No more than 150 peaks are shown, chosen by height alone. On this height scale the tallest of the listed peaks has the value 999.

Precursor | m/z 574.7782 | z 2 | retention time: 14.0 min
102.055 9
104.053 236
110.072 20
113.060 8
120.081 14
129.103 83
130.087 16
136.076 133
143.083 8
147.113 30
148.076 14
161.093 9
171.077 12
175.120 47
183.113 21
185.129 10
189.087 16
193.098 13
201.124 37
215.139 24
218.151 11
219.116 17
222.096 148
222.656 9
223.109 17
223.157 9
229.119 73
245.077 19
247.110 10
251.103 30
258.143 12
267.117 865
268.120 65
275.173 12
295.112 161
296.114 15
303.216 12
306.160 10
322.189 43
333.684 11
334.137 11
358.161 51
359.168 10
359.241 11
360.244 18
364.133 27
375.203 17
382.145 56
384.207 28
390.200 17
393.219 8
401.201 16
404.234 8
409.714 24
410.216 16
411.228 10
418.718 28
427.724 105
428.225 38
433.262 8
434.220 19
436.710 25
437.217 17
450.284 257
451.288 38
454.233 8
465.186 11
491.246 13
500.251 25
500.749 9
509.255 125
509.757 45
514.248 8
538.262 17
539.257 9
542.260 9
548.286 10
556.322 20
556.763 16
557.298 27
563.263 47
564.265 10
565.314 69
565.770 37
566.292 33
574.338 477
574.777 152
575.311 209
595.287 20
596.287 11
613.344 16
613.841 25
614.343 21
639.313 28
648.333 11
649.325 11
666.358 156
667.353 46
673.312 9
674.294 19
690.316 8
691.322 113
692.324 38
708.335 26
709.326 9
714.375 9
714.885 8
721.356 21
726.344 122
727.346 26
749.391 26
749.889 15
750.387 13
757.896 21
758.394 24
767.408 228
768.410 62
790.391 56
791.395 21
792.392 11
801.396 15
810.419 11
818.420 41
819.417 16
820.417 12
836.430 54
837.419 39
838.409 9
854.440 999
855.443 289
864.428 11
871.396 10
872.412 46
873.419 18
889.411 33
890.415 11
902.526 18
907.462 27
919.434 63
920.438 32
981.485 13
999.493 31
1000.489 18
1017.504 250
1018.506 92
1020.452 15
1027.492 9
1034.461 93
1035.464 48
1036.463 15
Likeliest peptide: MYSTTDFRK
Probability correct: 99%
Bond coverage: 8 of 8; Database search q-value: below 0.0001; Protein: Elongation factor P (efp, Q72BH0); Location: 1-9; Order taken from the database: none
Fragment assignments: 104.053 Imm-M; 120.081 Imm-F; 129.103 y1-H2O; 130.087 y1-NH3; 136.076 Imm-Y; 147.113 y1; 161.093 internal ST-CO; 171.077 internal ST-H2O; 189.087 internal ST; 223.109 internal YS-CO; 251.103 internal YS; 267.117 a2; 268.120 a2 M+1; 295.112 b2; 296.114 b2 M+1; 303.216 y2; 333.684 y5^2; 364.133 b3-H2O; 375.203 y6-H2O^2; 382.145 b3; 384.207 y6^2; 418.718 y7-H2O^2; 427.724 y7^2; 428.225 y7^2 M+1; 433.262 y3-NH3; 450.284 y3; 451.288 y3 M+1; 465.186 b4-H2O; 500.251 y8-H2O^2; 500.749 y8-H2O^2 M+1; 509.255 y8^2; 509.757 y8^2 M+1; 548.286 y4-NH3; 565.314 y4; 565.770 precursor-H2O^2; 574.777 precursor^2; 666.358 y5; 749.391 y6-H2O; 750.387 y6-H2O M+1; 767.408 y6; 768.410 y6 M+1; 836.430 y7-H2O; 837.419 y7-NH3; 854.440 y7; 855.443 y7 M+1; 999.493 y8-H2O; 1000.489 y8-H2O M+1; 1017.504 y8; 1018.506 y8 M+1

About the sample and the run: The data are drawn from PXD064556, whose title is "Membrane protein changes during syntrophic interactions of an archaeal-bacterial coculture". Organisms in this study: Nitratidesulfovibrio vulgaris str. Hildenborough and Methanococcus maripaludis S2. The sample: material: whole cells; medium: CCMA medium, anaerobic, 37 °C; time: stationary phase. Proteins were digested with trypsin. Acquisition details: instrument Orbitrap Exploris 480, fragmentation HCD.